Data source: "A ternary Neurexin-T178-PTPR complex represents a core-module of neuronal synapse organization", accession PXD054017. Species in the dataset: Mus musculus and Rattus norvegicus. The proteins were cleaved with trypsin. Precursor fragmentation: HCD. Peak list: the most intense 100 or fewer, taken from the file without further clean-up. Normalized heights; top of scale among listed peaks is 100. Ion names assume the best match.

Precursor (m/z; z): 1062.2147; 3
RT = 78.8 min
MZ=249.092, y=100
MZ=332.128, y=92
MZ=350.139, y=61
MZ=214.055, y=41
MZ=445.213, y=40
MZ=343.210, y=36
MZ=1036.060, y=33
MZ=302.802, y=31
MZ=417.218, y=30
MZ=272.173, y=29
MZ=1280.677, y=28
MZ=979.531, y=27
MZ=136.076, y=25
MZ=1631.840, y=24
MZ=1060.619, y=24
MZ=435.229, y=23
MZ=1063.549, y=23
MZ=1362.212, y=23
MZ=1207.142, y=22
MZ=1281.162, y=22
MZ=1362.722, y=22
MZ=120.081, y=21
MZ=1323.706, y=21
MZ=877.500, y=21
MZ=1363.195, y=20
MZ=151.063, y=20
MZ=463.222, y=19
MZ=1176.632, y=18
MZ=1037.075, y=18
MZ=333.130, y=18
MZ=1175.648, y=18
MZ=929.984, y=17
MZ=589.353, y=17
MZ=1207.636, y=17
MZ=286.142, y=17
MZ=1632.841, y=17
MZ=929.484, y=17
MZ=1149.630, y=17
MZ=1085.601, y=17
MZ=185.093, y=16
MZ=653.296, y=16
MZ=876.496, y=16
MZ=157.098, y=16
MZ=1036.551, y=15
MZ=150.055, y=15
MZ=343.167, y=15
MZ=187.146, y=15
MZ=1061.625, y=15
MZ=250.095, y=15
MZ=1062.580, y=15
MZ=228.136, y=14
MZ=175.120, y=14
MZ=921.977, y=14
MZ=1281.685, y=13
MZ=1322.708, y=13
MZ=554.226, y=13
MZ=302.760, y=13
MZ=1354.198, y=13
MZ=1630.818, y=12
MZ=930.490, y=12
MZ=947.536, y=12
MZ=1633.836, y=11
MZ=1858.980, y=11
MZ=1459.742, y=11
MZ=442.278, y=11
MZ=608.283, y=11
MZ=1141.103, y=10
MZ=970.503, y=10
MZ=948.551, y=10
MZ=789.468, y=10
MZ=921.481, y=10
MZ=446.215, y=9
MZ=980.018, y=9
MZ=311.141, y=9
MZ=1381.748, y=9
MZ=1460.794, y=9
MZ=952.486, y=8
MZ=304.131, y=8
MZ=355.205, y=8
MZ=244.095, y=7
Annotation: {"175.12": "y1", "272.17": "y2", "343.21": "y3", "442.28": "y4", "589.35": "y5", "789.47": "y7", "876.50": "y8", "947.54": "y9", "1175.65": "y11", "1322.71": "y12", "1630.82": "y15", "929.48": "y17^2+", "249.09": "b2", "350.14": "b3", "463.22": "b4", "970.50": "y18-NH3^2+", "185.09": "b2-CH4SO", "286.14": "b3-CH4SO", "332.13": "b3-H2O", "445.21": "b4-H2O", "608.28": "b5-H2O", "1363.20": "b24-H2O^2+", "435.23": "a4", "228.14": "internal-QV", "244.10": "internal-DQ", "311.14": "internal-YF", "554.23": "internal-YFDQ", "120.08": "imm F", "136.08": "imm Y", "250.10": "b2 iso1", "333.13": "b3-H2O iso1", "446.22": "b4-H2O iso1", "929.98": "y17^2+ iso1", "930.49": "y17^2+ iso2", "1323.71": "y12 iso1"}
Plausible peptides:
1. TM(+15.99)TIYFDQVLVNIGNHFDLASSIFVAPR 0.99
Modifications: oxidation on M2; Share of listed intensity explained: 50%